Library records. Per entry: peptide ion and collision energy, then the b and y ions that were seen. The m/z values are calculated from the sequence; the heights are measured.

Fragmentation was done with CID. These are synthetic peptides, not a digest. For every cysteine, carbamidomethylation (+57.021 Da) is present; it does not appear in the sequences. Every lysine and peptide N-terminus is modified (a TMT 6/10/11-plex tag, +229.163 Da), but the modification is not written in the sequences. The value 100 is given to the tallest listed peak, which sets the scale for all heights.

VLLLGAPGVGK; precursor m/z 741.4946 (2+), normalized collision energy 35
329.239: 17% b1
343.724: 14% y5++
376.276: 39% y1
379.242: 3% y6++
407.753: 2% y7++
433.297: 24% y2
442.323: 27% b2
464.295: 7% y8++
520.837: 7% y9++
532.366: 14% y3
555.407: 55% b3
577.379: 10% y10++
589.387: 8% y4
668.491: 89% b4
686.440: 100% y5
725.512: 49% b5
757.477: 15% y6
796.549: 50% b6
814.498: 84% y7
893.602: 7% b7
927.582: 38% y8
950.624: 7% b8
1040.667: 18% y9
1049.692: 8% b9
1106.714: 13% b10
1153.751: 14% y10

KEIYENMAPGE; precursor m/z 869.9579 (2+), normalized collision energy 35
302.135: 5% y3
373.172: 1% y4
561.334: 4% b5++
618.255: 17% y6
683.876: 37% b7++
719.394: 100% b8++
767.921: 2% b9++
796.431: 4% b10++
829.555: 1% b3
992.618: 1% b4
1121.661: 2% b5
1235.704: 1% b6
1366.744: 3% b7
1437.781: 14% b8

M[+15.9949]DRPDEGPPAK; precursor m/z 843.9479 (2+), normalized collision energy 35
376.276: 10% y1
377.206: 3% b1
447.313: 1% y2
492.233: 8% b2
495.232: 1% b6++
544.366: 4% y3
598.335: 59% y9++
641.418: 15% y4
648.334: 8% b3
655.849: 5% y10++
656.314: 5% b10++
698.440: 61% y5
745.386: 5% b4
827.482: 100% y6
860.413: 59% b5
942.509: 3% y7
989.456: 26% b6
1039.562: 22% y8
1046.477: 6% b7
1195.663: 25% y9
1240.583: 2% b9
1310.690: 1% y10
1311.620: 9% b10

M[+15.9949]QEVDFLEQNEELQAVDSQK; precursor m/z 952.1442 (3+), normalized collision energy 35
376.276: 44% y1
377.206: 10% b1
502.782: 5% y7++
504.334: 23% y2
505.264: 3% b2
559.324: 5% y8++
591.366: 28% y3
634.307: 5% b3
688.367: 23% y10++
706.393: 100% y4
733.375: 18% b4
745.388: 8% y11++
805.462: 67% y5
809.418: 10% y12++
848.402: 15% b5
873.939: 8% y13++
876.499: 51% y6
930.481: 23% y14++
995.471: 28% b6
1004.015: 5% y15++
1004.557: 23% y7
1108.555: 38% b7
1117.641: 10% y8
1237.597: 31% b8
1239.614: 8% y19++
1246.684: 13% y9
1365.656: 23% b9
1375.727: 5% y10
1479.699: 8% b10
1608.741: 8% b11
1737.784: 5% b12
1746.871: 5% y13
1850.868: 5% b13
1978.927: 5% b14

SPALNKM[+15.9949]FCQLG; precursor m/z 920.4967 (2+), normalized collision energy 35
317.182: 20% y3
477.213: 3% y4
485.292: 10% b3
535.342: 8% b6++
598.376: 14% b4
608.860: 7% b7++
624.281: 2% y5
678.354: 1% y9++
682.394: 13% b8++
712.419: 14% b5
713.873: 4% y10++
762.409: 48% b9++
771.316: 4% y6
826.439: 84% b10++
882.981: 100% b11++
1069.677: 12% b6
1128.574: 8% y7
1216.712: 3% b7
1242.617: 14% y8
1355.701: 4% y9
1363.781: 5% b8
1426.738: 1% y10
1523.791: 29% y11

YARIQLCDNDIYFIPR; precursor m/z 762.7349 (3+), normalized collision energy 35
272.172: 5% y2
367.232: 1% b4++
385.256: 2% y3
393.234: 2% b1
431.261: 3% b5++
464.271: 2% b2
487.803: 4% b6++
532.324: 6% y4
567.818: 5% b7++
576.788: 5% y9++
620.372: 1% b3
625.332: 72% b8++
682.353: 17% b9++
695.388: 15% y5
713.345: 1% y11++
733.456: 3% b4
739.867: 100% b10++
796.409: 22% b11++
808.472: 47% y6
861.514: 2% b5
877.940: 40% b12++
911.967: 1% y14++
923.499: 5% y7
947.486: 6% y15++
951.474: 32% b13++
974.598: 1% b6
1008.017: 9% b14++
1037.542: 27% y8
1056.543: 4% b15++
1134.629: 1% b7
1152.568: 4% y9
1249.656: 1% b8
1312.599: 3% y10
1425.683: 2% y11

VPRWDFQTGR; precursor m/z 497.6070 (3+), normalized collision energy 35
175.119: 9% y1
231.127: 2% y4++
232.140: 3% y2
291.700: 13% b3++
329.239: 20% b1
333.188: 8% y3
362.175: 3% y6++
384.740: 3% b4++
426.291: 5% b2
442.253: 100% b5++
455.214: 1% y7++
461.247: 14% y4
515.787: 15% b6++
579.817: 18% b7++
582.393: 23% b3
608.315: 85% y5
630.340: 10% b8++
658.851: 36% b9++
723.342: 8% y6
909.421: 7% y7